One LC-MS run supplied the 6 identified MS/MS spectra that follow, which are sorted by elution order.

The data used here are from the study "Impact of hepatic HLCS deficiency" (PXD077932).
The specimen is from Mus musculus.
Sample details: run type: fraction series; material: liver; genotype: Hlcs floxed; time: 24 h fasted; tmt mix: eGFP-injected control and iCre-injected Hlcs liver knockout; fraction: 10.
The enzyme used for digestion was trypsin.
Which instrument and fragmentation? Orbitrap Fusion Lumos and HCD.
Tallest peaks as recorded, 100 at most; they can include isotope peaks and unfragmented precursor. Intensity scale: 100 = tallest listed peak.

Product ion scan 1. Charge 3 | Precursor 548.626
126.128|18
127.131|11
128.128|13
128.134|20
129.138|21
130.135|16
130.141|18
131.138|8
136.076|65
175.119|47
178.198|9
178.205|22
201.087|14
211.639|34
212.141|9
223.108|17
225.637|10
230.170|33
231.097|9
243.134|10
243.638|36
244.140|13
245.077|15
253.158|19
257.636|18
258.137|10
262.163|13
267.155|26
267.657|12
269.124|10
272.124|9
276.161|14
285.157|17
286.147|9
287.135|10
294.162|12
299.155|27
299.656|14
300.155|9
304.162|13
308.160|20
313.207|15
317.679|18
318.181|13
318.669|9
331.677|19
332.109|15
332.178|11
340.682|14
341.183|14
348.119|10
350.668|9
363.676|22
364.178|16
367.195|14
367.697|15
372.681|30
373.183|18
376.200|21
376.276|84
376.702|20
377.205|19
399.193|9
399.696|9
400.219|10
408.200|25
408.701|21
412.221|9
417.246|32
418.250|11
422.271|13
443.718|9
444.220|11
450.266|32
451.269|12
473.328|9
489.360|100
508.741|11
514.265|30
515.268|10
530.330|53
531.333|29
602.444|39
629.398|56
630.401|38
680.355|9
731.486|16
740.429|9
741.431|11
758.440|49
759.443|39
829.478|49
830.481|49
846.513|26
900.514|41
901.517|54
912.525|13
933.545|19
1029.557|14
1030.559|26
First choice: (tmt)-M(ox)HTEAAEVLLER - confident, 98%
Modified residues: a TMT 6/10/11-plex tag on the N-terminus and oxidation on M1; Explained intensity: 50%
Peak assignments:
y5: 629.398
y4: 530.330
y7: 829.478
y6: 758.440
y7+i: 830.481
y1: 175.119
y8: 900.514
y6+i: 759.443
y5+i: 630.401
cleaved tag: 230.170
y3: 417.246
b2-64: 450.266
b4^2: 372.681
b2: 514.265
y4+i: 531.333
b3-18^2: 299.155
b5^2: 408.200
b4-18^2: 363.676
tag reporter: 129.138
b5^2+i: 408.701
b3^2: 308.160
tag reporter: 128.134
tag reporter: 130.141
b4^2+i: 373.183
tag reporter: 126.128
b2^2: 257.636
b4-18^2+i: 364.178
tag reporter: 130.135
y9: 1029.557
b3-18^2+i: 299.656
tag reporter: 128.128
y2: 304.162
b2-64+i: 451.269
tag reporter: 127.131
y3+i: 418.250
y2-17: 287.135
y3-17: 400.219
b2^2+i: 258.137
b2+i: 515.268
b5-18^2: 399.193
internal EAA: 272.124
internal AEV: 300.155
b6^2: 443.718
y6-18: 740.429
b5-18^2+i: 399.696
b4-64: 680.355
tag reporter: 131.138

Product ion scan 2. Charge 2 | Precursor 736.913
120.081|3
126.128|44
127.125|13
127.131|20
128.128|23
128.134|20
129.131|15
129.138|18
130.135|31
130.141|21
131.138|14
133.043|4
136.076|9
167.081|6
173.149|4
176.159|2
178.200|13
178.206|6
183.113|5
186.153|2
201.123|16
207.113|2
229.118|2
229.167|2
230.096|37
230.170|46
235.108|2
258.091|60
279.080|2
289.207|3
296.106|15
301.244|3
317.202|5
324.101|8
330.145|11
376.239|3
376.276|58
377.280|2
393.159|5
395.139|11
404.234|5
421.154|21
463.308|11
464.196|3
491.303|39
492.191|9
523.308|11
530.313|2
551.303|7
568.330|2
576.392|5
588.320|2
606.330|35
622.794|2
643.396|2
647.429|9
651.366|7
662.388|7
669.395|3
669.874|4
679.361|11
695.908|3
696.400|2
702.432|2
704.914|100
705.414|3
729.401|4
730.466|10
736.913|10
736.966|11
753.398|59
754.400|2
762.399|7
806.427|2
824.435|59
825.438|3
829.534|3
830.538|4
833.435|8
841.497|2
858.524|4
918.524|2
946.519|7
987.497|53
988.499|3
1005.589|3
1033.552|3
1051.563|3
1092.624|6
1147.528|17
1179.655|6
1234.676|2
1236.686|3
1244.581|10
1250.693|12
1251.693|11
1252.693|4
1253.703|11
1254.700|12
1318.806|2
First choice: (tmt)-SSFQM(ox)ALSK(tmt) - probable, 90%
Modified residues: a TMT 6/10/11-plex tag on the N-terminus, oxidation on M5 and a TMT 6/10/11-plex tag on K9; Explained intensity: 46%
Peak assignments:
prec-64^2: 704.914
y1: 376.276
cleaved tag: 230.170
tag reporter: 126.128
tag reporter: 130.135
tag reporter: 128.128
tag reporter: 130.141
tag reporter: 127.131
tag reporter: 128.134
tag reporter: 129.138
tag reporter: 129.131
tag reporter: 131.138
tag reporter: 127.125
a3: 523.308
y2: 463.308
b4: 679.361
prec^2: 736.913
y5-64: 730.466
y4: 647.429
b6-64: 833.435
a4: 651.366
b5-64: 762.399
b3: 551.303
b7-64: 946.519
y8-64: 1092.624
y3: 576.392
b2: 404.234
b1: 317.202
y6-64: 858.524
a1: 289.207
prec-64^2+i: 705.414
imm(F): 120.081
b8-64: 1033.552
a2: 376.239
y7-64: 1005.589
y1+i: 377.280

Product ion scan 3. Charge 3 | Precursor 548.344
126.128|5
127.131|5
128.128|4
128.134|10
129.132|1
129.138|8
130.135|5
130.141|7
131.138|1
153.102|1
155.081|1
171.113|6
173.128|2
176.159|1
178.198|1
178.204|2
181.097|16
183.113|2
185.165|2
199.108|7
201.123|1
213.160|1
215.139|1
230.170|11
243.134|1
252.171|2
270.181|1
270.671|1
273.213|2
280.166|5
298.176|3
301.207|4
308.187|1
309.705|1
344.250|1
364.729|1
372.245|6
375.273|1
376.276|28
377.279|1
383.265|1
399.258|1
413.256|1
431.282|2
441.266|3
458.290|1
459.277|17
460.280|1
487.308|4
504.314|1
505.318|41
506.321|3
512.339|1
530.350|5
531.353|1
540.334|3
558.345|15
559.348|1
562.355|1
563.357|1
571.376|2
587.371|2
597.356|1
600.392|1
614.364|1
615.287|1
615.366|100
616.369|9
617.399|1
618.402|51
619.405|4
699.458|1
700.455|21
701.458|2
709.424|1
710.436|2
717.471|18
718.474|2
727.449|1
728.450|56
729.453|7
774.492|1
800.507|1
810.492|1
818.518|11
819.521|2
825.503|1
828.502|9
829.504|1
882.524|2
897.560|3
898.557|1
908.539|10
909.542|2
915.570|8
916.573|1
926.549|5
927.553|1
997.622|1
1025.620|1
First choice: (tmt)-AASVGLPTVLEK(tmt) - confident, 99%
Modified residues: a TMT 6/10/11-plex tag on the N-terminus and a TMT 6/10/11-plex tag on K12; Explained intensity: 94%
Peak assignments:
b5: 615.366
b6: 728.450
y3: 618.402
y2: 505.318
y1: 376.276
a6: 700.455
y4: 717.471
b3: 459.277
internal PT-18: 181.097
b4: 558.345
y5: 818.518
cleaved tag: 230.170
tag reporter: 128.134
b8-18: 908.539
b5+i: 616.369
tag reporter: 129.138
y6: 915.570
internal PT: 199.108
tag reporter: 130.141
b6+i: 729.453
internal GL: 171.113
b2: 372.245
tag reporter: 130.135
tag reporter: 126.128
a4: 530.350
b8: 926.549
internal PTV-18: 280.166
tag reporter: 127.131
b1: 301.207
y3+i: 619.405
y2-18: 487.308
tag reporter: 128.128
b4-18: 540.334
internal PTV: 298.176
y2+i: 506.321
y6-18: 897.560
b3-18: 441.266
a6+i: 701.458
internal VL-28: 185.165
y4+i: 718.474
a3: 431.282
internal TV-28: 173.128
b6-18: 710.436
a5: 587.371
a1: 273.213
y5+i: 819.521
b8-18+i: 909.542
internal TV-18: 183.113
b4+i: 559.348
y6+i: 916.573
y1+i: 377.279
a8: 898.557
y6^2: 458.290
b3+i: 460.280
tag reporter: 131.138
y5-18: 800.507
b5-18: 597.356
a2: 344.250
y4-18: 699.458
internal VGL: 270.181
y3-18: 600.392
internal TV: 201.123
b7: 825.503
internal LE-28: 215.139
b9: 1025.620
tag reporter: 129.132
y3^2: 309.705
b8+i: 927.553
a4+i: 531.353
internal LE: 243.134
internal VL: 213.160
a9: 997.622

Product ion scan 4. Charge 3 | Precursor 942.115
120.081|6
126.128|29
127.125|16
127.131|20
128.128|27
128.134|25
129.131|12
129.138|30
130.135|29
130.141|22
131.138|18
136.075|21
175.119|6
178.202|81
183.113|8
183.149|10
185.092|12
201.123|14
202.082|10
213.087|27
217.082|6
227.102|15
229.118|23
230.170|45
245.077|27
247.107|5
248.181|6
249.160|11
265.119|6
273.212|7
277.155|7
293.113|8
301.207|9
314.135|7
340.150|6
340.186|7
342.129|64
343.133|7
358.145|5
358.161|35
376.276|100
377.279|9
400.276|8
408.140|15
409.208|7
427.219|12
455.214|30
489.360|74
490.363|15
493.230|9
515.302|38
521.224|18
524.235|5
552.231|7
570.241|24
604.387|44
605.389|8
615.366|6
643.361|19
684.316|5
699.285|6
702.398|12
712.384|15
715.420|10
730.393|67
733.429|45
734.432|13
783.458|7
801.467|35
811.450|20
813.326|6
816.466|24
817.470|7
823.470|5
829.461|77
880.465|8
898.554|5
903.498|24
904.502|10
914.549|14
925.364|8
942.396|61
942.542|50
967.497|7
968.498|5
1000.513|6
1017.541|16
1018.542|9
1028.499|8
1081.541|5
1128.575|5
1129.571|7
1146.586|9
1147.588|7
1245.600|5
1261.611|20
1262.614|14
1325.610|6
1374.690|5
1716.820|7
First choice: LDEYLNSPLPDEIDENSM(ox)EDIK(tmt) - confident, 99%
Modified residues: oxidation on M18 and a TMT 6/10/11-plex tag on K22; Explained intensity: 57%
Peak assignments:
y1: 376.276
y2: 489.360
internal PDE: 342.129
cleaved tag: 230.170
y4: 733.429
y3: 604.387
b3: 358.161
tag reporter: 129.138
internal LPDE: 455.214
tag reporter: 130.135
tag reporter: 126.128
tag reporter: 128.128
tag reporter: 128.134
y5-64: 816.466
internal PDEID: 570.241
y6-64: 903.498
b2: 229.118
tag reporter: 130.141
imm(Y): 136.075
y9-64: 1261.611
tag reporter: 127.131
tag reporter: 131.138
b4: 521.224
tag reporter: 127.125
y7-64: 1017.541
y2+i: 490.363
internal DEY: 408.140
y9-64+i: 1262.614
a2: 201.123
y4+i: 734.432
tag reporter: 129.131
y6-64+i: 904.502
y4-18: 715.420
y1+i: 377.279
y7-64+i: 1018.542
y8-64: 1146.586
a4: 493.230
y3+i: 605.389
y5: 880.465
b9-17: 1028.499
y8-64+i: 1147.588
y6: 967.497
y5-64+i: 817.470
internal PDE+i: 343.133
b3-18: 340.150
internal PDEIDE: 699.285
y9: 1325.610
y6+i: 968.498
y7: 1081.541
y10-64: 1374.690

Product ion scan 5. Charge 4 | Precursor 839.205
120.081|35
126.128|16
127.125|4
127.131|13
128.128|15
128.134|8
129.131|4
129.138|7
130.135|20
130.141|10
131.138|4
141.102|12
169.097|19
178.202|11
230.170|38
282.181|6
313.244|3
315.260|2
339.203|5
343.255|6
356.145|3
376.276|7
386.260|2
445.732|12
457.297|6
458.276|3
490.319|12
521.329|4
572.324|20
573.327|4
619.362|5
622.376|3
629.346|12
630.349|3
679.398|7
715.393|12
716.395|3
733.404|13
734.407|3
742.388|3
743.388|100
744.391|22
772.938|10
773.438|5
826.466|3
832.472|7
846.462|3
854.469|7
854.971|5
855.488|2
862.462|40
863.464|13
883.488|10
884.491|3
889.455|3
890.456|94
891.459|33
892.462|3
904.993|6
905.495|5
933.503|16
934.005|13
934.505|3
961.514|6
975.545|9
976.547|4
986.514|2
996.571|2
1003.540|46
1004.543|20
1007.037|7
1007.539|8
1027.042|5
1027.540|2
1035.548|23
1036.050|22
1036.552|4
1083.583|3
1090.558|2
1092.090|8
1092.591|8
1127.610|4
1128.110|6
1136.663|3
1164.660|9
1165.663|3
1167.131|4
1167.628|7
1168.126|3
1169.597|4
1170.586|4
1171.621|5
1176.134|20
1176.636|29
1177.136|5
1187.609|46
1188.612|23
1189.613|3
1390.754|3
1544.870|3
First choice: (tmt)-LNDGNFIPALGFGTYK(tmt)PEEVNENK(tmt) - confident, 99%
Modified residues: a TMT 6/10/11-plex tag on the N-terminus, a TMT 6/10/11-plex tag on K16 and a TMT 6/10/11-plex tag on K24; Explained intensity: 93%
Peak assignments:
b5: 743.388
b6: 890.456
y8: 1187.609
b7: 1003.540
a6: 862.462
cleaved tag: 230.170
imm(F): 120.081
b6+i: 891.459
y17^2+i: 1176.636
y14^2: 1035.548
y8+i: 1188.612
b5+i: 744.391
y14^2+i: 1036.050
b3: 572.324
tag reporter: 130.135
y17^2: 1176.134
b7+i: 1004.543
internal PA: 169.097
tag reporter: 126.128
y12^2: 933.503
tag reporter: 128.128
tag reporter: 127.131
a6+i: 863.464
y4: 733.404
y12^2+i: 934.005
b4: 629.346
internal PA-28: 141.102
y4-18: 715.393
y2: 490.319
tag reporter: 130.141
y9^2: 772.938
a7: 975.545
tag reporter: 128.134
y13^2+i: 1007.539
y15^2: 1092.090
y15^2+i: 1092.591
y17-17^2: 1167.628
tag reporter: 129.138
y1: 376.276
y5: 832.472
internal GTYK(tmt): 679.398
y13^2: 1007.037
y10^2: 854.469
y11^2: 904.993
y6: 961.514
b2: 457.297
b1: 343.255
y16^2+i: 1128.110
internal IPA: 282.181
y3: 619.362
internal PALG: 339.203
y17^2+2i: 1177.136
y9^2+i: 773.438
y14-17^2: 1027.042
b9: 1171.621
y10^2+i: 854.971
y11^2+i: 905.495
tag reporter: 131.138
tag reporter: 127.125
tag reporter: 129.131
y8-17: 1170.586
a7+i: 976.547
y14^2+2i: 1036.552
y16^2: 1127.610
internal YK(tmt): 521.329
y17-18^2: 1167.131
y8-18: 1169.597
b3+i: 573.327
y4-18+i: 716.395
y4+i: 734.407
b6+2i: 892.462
y12^2+2i: 934.505
y8+2i: 1189.613
b4+i: 630.349
internal TYK(tmt): 622.376
internal PEE: 356.145
y17-17^2+i: 1168.126
y9: 1544.870
y14-17^2+i: 1027.540
y7: 1090.558
a1: 315.260
b7-17: 986.514

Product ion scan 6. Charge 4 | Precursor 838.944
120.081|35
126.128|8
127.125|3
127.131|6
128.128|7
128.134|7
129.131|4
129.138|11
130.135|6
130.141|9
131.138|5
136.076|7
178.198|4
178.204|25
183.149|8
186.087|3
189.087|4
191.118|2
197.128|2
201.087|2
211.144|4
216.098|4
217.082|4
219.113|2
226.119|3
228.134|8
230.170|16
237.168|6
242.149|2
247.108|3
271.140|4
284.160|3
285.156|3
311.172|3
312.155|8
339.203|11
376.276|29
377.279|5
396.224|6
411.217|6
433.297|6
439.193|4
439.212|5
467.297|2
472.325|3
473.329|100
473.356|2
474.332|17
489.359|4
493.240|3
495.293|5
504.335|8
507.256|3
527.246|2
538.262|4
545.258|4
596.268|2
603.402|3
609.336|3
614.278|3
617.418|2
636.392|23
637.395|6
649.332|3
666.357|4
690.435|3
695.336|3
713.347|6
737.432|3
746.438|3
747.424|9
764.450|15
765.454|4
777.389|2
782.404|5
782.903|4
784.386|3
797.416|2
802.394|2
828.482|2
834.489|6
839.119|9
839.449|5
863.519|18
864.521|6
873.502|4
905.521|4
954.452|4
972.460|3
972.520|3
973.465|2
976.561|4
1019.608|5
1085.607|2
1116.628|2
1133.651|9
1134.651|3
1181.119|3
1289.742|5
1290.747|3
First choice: DTLNTSVATSIAGFFAEPIQGVNGVVQYPK(tmt) - probable, 90%
Modified residues: a TMT 6/10/11-plex tag on K30; Explained intensity: 74%
Peak assignments:
y2: 473.329
imm(F): 120.081
y1: 376.276
y3: 636.392
y5: 863.519
y2+i: 474.332
cleaved tag: 230.170
y4: 764.450
internal PIQ: 339.203
tag reporter: 129.138
y8: 1133.651
y4-17: 747.424
tag reporter: 130.141
internal PI-28: 183.149
internal LN: 228.134
b3-18: 312.155
tag reporter: 126.128
imm(Y): 136.076
tag reporter: 128.134
tag reporter: 128.128
tag reporter: 127.131
tag reporter: 130.135
y3+i: 637.395
y5+i: 864.521
internal PIQG: 396.224
b7-18: 713.347
y2^2: 237.168
y10: 1289.742
y7: 1019.608
internal PIQGV: 495.293
tag reporter: 131.138
y1+i: 377.279
b2: 217.082
internal PI: 211.144
a2: 189.087
internal GVN: 271.140
internal NT: 216.098
tag reporter: 129.131
b5: 545.258
y4+i: 765.454
tag reporter: 127.125
internal PIQGVN: 609.336
y8+i: 1134.651
internal QG: 186.087
b10-18: 972.460
y10+i: 1290.747
y4-18: 746.438
b8-18: 784.386
b6-18: 614.278
internal QGV: 285.156
internal IQ: 242.149
internal FA-28: 191.118
b5-18: 527.246
internal FA: 219.113
b10-18+i: 973.465
y8-17: 1116.628
b8: 802.394
internal AE: 201.087